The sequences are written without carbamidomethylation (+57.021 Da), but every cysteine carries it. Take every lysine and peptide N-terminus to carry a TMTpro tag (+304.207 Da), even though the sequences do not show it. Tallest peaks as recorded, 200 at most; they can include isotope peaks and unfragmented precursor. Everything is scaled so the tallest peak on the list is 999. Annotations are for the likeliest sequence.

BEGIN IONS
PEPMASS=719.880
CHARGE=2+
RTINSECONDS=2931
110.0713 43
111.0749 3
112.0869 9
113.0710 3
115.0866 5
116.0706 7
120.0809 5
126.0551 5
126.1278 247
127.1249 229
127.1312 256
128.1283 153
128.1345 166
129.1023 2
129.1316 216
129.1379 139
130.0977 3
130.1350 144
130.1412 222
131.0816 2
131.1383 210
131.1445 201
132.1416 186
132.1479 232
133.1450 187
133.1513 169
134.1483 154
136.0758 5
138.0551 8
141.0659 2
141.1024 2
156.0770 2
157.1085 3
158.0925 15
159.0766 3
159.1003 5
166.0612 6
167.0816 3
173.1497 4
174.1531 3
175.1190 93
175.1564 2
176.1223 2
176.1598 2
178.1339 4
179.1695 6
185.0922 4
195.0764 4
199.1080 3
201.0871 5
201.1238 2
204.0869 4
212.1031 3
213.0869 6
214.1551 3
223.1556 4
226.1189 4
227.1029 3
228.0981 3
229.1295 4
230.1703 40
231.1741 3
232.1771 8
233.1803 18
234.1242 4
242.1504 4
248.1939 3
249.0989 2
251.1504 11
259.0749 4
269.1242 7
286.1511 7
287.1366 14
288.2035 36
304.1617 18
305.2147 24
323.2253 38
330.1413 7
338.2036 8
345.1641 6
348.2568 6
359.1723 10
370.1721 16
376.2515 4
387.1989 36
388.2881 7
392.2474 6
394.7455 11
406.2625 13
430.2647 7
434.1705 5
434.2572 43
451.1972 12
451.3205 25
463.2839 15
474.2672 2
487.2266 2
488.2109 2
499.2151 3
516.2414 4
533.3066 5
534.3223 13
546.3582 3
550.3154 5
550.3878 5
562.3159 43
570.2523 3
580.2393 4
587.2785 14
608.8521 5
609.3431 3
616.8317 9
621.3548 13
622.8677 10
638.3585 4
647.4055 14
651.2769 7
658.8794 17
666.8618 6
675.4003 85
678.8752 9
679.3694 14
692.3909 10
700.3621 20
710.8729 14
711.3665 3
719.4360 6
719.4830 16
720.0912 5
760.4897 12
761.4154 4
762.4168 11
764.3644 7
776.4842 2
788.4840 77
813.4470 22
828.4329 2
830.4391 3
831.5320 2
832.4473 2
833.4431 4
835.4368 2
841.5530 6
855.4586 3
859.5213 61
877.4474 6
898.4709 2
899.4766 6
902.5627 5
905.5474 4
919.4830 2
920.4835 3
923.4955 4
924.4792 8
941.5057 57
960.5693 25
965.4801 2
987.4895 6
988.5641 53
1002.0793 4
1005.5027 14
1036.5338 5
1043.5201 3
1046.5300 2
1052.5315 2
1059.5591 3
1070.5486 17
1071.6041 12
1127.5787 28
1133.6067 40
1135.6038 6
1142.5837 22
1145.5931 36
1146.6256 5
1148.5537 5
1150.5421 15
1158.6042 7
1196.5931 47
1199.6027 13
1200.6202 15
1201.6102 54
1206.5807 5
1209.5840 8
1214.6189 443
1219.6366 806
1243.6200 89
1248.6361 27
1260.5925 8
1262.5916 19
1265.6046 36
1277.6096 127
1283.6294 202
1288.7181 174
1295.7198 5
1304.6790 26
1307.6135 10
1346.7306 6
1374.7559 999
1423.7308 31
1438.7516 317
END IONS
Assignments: y(1) +R at 175.12, y(2) +E at 304.16, y(3) +M(ox) at 451.20, y(4) +E at 580.24, y(5) +A at 651.28, y(6) +L at 764.36, y(7) +L at 877.45, y(8) +Q at 1005.50, b(1) +E at 434.26, b(2) +Q at 562.32, b(3) +L at 675.40, b(4) +L at 788.48, b(5) +A at 859.52, b(6) +E at 988.56, b(7) +M(ox) at 1135.60, y(1)-18 at 157.11, y(1)-17 at 158.09, y(2)-18 at 286.15, y(2)-17 at 287.14, y(3)-64 at 387.20, y(3)-17 at 434.17, y(4)-64 at 516.24, y(5)-64 at 587.28, y(6)-64 at 700.36, y(7)-64 at 813.45, y(8)-64 at 941.51, y(8)-18 at 987.49, b(7)-64 at 1071.60, a(1) at 406.26, a(2) at 534.32, a(3) at 647.41, a(4) at 760.49, a(5) at 831.53, a(6) at 960.57, precursor-18^2+ at 710.87, precursor at 1438.75, immonium R-17 at 112.09, tag ion at 305.21, tag reporter at 126.13, tag reporter at 127.12, tag reporter at 127.13, tag reporter at 128.13, tag reporter at 128.13, tag reporter at 129.13, tag reporter at 129.14, tag reporter at 130.14, tag reporter at 130.14, tag reporter at 131.14, tag reporter at 131.14, tag reporter at 132.14, tag reporter at 132.15, tag reporter at 133.15, tag reporter at 133.15, tag reporter at 134.15, y(1) isotope at 176.12
Candidates, best first:
* EQLLAEM(ox)ER - fairly confident
Mods: oxidation on M7 | Calculated monoisotopic mass: 1437.7458 Da | Bonds covered: 8 of 8 | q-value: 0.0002 | Order not shown by the fragments: none

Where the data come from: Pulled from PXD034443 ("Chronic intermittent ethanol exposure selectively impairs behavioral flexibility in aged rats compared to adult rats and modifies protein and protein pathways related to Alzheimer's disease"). The sample under study is from Rattus norvegicus. Sample details: material: hippocampus; time: young adult (8 weeks old at start); tmt mix: ethanol gavage and water gavage rats; fraction: 12. Digestion: trypsin. Instrument: Q Exactive HF.